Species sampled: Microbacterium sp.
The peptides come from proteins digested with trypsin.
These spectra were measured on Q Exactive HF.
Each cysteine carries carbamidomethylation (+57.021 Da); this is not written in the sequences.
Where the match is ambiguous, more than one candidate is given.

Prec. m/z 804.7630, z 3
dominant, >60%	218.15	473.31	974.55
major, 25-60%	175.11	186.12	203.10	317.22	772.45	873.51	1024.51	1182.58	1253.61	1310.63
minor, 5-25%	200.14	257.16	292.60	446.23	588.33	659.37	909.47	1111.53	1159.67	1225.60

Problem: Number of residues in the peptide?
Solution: Residue count: 25.

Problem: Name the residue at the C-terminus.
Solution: That is lysine (K).

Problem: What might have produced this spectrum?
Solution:
- TTPARPVADDSAAGKTTIADGVVAK (near certain)

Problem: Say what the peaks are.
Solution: {"218.15": "y2", "317.22": "y3", "473.31": "y5", "588.33": "y6", "659.37": "y7", "772.45": "y8", "873.51": "y9", "974.55": "y10", "1159.67": "y12", "203.10": "b2", "909.47": "b9", "1024.51": "b10", "1111.53": "b11", "1182.58": "b12", "1253.61": "b13", "1310.63": "b14", "200.14": "y2-H2O", "446.23": "b9-H2O^2", "175.11": "a2", "186.12": "int(GK)", "257.16": "int(AGK)"}

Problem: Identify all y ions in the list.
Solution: y2, y3, y5, y6, y7, y8, y9, y10 and y12.

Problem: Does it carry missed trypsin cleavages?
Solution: 1: after K15.

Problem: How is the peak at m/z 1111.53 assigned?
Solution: m/z 1111.53 represents b11, namely the first 11 residues (TTPARPVADDS), charge 1+.